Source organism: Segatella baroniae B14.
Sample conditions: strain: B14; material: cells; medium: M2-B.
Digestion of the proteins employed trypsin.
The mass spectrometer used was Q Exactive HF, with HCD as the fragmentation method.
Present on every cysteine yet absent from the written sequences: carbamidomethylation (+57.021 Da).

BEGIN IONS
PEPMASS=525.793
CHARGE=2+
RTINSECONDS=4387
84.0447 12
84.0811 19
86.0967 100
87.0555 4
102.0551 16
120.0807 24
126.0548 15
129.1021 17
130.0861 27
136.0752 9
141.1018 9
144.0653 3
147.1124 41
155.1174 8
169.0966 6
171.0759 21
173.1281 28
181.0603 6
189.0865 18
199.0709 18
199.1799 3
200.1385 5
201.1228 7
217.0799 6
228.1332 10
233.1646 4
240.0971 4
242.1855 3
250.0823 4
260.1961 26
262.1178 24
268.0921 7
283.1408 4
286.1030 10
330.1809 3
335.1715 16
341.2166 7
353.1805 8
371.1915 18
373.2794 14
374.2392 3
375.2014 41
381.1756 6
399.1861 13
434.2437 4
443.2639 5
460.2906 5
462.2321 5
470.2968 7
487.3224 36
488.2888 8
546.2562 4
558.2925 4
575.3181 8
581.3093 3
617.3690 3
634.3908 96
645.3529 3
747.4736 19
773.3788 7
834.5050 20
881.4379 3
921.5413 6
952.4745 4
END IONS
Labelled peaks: 147.1124 y1, 260.1961 y2, 373.2794 y3, 487.3224 y4, 634.3908 y5, 747.4736 y6, 374.2392 y6²⁺, 834.5050 y7, 921.5413 y8, 217.0799 b2, 129.1021 y1-H2O, 130.0861 y1-NH3, 242.1855 y2-H2O, 470.2968 y4-NH3, 617.3690 y5-NH3, 199.0709 b2-H2O, 286.1030 b3-H2O, 399.1861 b4-H2O, 546.2562 b5-H2O, 773.3788 b7-H2O, 102.0551 a1, 189.0865 a2, 173.1281 internal SL-CO, 200.1385 internal NL-CO, 201.1228 internal SL, 228.1332 internal NL, 262.1178 internal FN, 341.2166 internal NLI, 375.2014 internal LFN, 462.2321 internal SLFN, 488.2888 internal LFNL, 84.0447 imm(E-H2O), 84.0811 imm(K-NH3), 86.0967 imm(L/I), 87.0555 imm(N), 120.0807 imm(F)
Assignment: ESSLFNLIK, probability 0.99
Explained intensity: 79% | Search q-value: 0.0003 | Protein match: Phosphoribosylformylglycinamidine synthase (purL, D8DXZ9) | Location: 185-193 | Species: Segatella baroniae | Residues whose order the peaks leave open: none